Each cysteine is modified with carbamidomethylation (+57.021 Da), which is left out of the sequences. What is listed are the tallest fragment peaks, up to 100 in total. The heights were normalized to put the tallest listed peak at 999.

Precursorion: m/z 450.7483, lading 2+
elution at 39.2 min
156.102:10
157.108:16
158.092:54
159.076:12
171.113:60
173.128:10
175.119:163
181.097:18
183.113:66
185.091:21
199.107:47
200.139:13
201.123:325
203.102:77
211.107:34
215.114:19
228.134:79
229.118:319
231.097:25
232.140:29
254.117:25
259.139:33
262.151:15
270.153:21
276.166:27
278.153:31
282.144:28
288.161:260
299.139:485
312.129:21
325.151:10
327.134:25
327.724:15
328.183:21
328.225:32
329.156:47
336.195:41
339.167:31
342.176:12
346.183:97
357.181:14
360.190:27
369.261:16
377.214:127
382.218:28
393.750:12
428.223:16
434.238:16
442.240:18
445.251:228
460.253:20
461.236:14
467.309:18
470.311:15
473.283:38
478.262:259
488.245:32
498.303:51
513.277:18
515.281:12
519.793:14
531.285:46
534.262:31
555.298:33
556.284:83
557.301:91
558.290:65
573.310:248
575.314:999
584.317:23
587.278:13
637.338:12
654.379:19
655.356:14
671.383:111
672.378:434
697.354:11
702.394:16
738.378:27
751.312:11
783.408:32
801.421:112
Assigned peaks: y1-H2O at 157.108, y1-NH3 at 158.092, y1 at 175.119, a2 at 201.123, b2-H2O at 211.107, y2-NH3 at 215.114, b2 at 229.118, y2 at 232.140, b3 at 328.183, y3-NH3 at 329.156, QVN internal at 342.176, y3 at 346.183, y4-NH3 at 428.223, y4 at 445.251, y5-NH3 at 556.284, y5 at 573.310, y6-NH3 at 655.356, y6 at 672.378, y7-H2O at 783.408, y7 at 801.421
ID: VEVQVNGR
Match confidence: 99%
PTMs: none
Calculated monoisotopic mass: 899.4825 Da
Precursor error: -0.5 ppm
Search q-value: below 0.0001
Protein: DNA alkylation repair enzyme (SPO2691, Q5LQ05)
Organism: Ruegeria pomeroyi
Measured neutral mass: 899.482 Da
Residues whose order the peaks leave open: none
Another precursor seems to contribute: YYPTTTR (2+), giving y2 at 276.166, b2 at 327.134, y3 at 377.214, y4 at 478.262, y5 at 575.314, y6 at 738.378

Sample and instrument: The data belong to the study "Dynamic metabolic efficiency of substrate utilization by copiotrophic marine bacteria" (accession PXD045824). The study's record names Alteromonas macleodii and Ruegeria pomeroyi DSS-3. Experimental condition: strain: DSS-3; material: cells; medium: acetate. Cleavage enzyme: trypsin. Acquired on Orbitrap Fusion.